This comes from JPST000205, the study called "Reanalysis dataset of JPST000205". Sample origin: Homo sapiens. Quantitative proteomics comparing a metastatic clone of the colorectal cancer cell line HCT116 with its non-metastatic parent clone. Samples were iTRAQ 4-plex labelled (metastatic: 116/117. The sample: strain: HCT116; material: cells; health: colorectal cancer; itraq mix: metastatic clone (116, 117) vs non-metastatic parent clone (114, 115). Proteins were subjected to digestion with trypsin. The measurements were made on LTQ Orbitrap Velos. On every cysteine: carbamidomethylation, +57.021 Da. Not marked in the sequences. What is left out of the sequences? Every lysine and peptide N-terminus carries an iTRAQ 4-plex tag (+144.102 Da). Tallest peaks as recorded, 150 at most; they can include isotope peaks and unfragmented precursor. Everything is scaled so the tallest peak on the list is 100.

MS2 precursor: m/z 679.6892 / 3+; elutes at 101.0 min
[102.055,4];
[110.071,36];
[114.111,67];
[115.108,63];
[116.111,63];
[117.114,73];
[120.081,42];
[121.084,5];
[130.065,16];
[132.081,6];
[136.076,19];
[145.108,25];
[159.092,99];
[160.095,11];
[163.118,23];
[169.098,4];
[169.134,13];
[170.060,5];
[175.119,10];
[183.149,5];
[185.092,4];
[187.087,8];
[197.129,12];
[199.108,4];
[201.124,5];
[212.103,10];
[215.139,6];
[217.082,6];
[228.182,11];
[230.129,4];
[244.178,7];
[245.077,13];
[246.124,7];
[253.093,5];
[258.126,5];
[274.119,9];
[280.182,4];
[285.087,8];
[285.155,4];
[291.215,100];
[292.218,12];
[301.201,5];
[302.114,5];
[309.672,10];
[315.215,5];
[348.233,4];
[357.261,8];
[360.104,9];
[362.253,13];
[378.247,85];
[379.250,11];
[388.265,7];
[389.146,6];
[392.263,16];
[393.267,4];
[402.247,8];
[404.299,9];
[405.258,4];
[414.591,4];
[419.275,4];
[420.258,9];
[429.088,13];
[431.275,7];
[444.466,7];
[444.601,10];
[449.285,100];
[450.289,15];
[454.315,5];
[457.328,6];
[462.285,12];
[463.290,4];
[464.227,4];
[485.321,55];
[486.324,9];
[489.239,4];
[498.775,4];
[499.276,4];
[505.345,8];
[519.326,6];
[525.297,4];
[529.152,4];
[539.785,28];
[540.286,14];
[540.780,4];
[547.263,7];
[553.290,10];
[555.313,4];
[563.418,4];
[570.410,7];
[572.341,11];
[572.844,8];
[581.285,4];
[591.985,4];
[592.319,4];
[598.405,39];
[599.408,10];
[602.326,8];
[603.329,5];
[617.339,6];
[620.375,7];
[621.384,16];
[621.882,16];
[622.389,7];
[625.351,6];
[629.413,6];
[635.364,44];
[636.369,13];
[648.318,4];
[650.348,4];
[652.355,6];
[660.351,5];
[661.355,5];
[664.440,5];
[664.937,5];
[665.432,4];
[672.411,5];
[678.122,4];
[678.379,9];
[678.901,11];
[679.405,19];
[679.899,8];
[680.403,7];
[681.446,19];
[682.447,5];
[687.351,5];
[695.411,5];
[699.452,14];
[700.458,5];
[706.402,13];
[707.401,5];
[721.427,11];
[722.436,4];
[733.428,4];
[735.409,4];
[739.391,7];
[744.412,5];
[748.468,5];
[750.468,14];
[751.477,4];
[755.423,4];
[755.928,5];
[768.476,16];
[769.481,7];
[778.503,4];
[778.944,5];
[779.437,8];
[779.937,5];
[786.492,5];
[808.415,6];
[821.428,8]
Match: VLQLTSWDEDAWASK (prob. 99%)
Mods: only the fixed ones
Molecular formula: C87[13C]6H141N21[15N]2O28
Calculated monoisotopic mass: 2036.0458 Da
Matched intensity: 58%
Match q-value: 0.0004
Protein match: Vinculin (VCL, P18206)
Location: 247-261
Protein's organism: Homo sapiens
Observed mass: 2036.046 Da
Residues the ladder does not order: W7-E9
Matched peaks: 102.055 = imm. E | 114.111 = reporter | 115.108 = reporter | 116.111 = reporter | 117.114 = reporter | 145.108 = whole tag | 159.092 = imm. W | 160.095 = imm. W M+1 | 197.129 = LT-H2O internal | 215.139 = LT internal | 217.082 = DE-CO internal | 230.129 = AW-CO internal | 244.178 = b1+ | 245.077 = DE internal | 246.124 = SW-CO internal | 258.126 = AW internal | 274.119 = SW internal | 291.215 = y1+ | 292.218 = y1+ M+1 | 302.114 = WD internal | 309.672 = y4-NH3++ | 357.261 = b2+ | 360.104 = DED internal | 378.247 = y2+ | 379.250 = y2+ M+1 | 389.146 = SWD internal | 431.275 = y3-H2O+ | 449.285 = y3+ | 450.289 = y3+ M+1 | 457.328 = a3+ | 485.321 = b3+ | 486.324 = b3+ M+1 | 570.410 = a4+ | 598.405 = b4+ | 599.408 = b4+ M+1 | 635.364 = y4+ | 636.369 = y4+ M+1 | 681.446 = b5-H2O+ | 682.447 = b5-H2O+ M+1 | 699.452 = b5+ | 700.458 = b5+ M+1 | 706.402 = y5+ | 707.401 = y5+ M+1 | 768.476 = b6-H2O+ | 769.481 = b6-H2O+ M+1 | 786.492 = b6+ | 821.428 = y6+